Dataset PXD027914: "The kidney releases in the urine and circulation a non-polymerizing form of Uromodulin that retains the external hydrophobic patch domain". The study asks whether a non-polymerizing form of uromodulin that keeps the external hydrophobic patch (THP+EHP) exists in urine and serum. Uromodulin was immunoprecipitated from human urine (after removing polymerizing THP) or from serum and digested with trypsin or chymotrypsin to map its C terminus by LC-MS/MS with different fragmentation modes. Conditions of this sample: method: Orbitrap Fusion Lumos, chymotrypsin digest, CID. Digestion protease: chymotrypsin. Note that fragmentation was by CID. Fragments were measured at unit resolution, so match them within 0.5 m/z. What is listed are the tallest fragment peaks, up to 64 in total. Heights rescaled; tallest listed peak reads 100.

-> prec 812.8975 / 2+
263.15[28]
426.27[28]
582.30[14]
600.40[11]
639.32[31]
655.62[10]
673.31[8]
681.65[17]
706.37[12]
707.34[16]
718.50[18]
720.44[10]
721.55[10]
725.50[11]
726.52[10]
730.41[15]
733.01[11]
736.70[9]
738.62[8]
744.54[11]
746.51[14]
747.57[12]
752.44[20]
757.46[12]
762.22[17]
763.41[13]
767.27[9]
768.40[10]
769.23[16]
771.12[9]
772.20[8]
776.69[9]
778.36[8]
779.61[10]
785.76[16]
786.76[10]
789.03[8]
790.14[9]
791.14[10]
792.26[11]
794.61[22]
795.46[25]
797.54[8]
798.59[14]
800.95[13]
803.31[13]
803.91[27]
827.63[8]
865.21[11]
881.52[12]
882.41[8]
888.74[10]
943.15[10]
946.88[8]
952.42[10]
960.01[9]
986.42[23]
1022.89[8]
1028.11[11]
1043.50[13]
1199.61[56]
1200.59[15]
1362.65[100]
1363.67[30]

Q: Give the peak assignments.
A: 263.15 [y2 +PF], 426.27 [y3 +Y], 582.30 [y4 +R], 639.32 [y5 +G], 752.44 [y6 +I], 881.52 [y7 +E], 952.42 [y8 +A], 673.31 [b6], 986.42 [b9 +AEI], 1043.50 [b10 +G], 1199.61 [b11 +R], 1362.65 [b12 +Y], 803.91 [precursor-18(2+)], 882.41 [y7 isotope], 1200.59 [b11 isotope], 1363.67 [b12 isotope]

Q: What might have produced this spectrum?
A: TAEELEAEIGRYPF (confidence 99%)

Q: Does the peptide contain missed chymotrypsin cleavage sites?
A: Missed sites: 1, after L5.

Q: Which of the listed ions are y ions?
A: y2, y3, y4, y5, y6, y7 and y8.

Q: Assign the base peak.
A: The ion observed at m/z 1362.65 is b12. It represents the first 12 residues (TAEELEAEIGRY), charge 1+.